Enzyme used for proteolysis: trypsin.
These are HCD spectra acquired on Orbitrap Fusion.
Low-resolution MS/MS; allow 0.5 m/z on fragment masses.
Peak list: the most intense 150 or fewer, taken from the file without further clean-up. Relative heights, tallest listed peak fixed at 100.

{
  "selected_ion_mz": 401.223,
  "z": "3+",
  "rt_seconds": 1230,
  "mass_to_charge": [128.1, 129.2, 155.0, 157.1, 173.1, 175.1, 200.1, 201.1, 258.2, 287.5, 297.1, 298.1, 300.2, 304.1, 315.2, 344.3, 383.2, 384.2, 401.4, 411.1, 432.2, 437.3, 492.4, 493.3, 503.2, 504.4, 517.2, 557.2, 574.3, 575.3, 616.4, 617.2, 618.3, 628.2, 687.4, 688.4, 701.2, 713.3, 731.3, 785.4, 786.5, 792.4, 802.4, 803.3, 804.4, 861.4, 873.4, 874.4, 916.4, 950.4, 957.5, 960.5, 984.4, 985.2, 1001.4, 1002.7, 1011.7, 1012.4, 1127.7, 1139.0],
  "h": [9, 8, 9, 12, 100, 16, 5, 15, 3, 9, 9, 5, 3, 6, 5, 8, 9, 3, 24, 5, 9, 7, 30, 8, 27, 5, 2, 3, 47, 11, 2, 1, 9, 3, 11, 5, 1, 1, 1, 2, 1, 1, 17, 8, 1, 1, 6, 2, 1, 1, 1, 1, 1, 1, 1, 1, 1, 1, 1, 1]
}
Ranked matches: {"SIQADIAAKER": "firm, 99%"}
Elemental formula: C50H88N16O18; Explained intensity: 77%; Backbone bonds with an ion: 9 of 10
What each peak is: y1-H2O at 157.1, a2 at 173.1, y1 at 175.1, b2 at 201.1, b5^2 at 258.2, y5^2 at 287.5, y2 at 304.1, y6^2 at 344.3, b4-NH3 at 383.2, b4-NH3+i at 384.2, y3 at 432.2, y8^2 at 437.3, y9-H2O^2 at 492.4, y4 at 503.2, y4+i at 504.4, y5-NH3 at 557.2, y5 at 574.3, y5+i at 575.3, b6 at 628.2, y6 at 687.4, y6+i at 688.4, y7 at 802.4, y7+i at 803.3, y8 at 873.4, y8+i at 874.4, y9 at 1001.4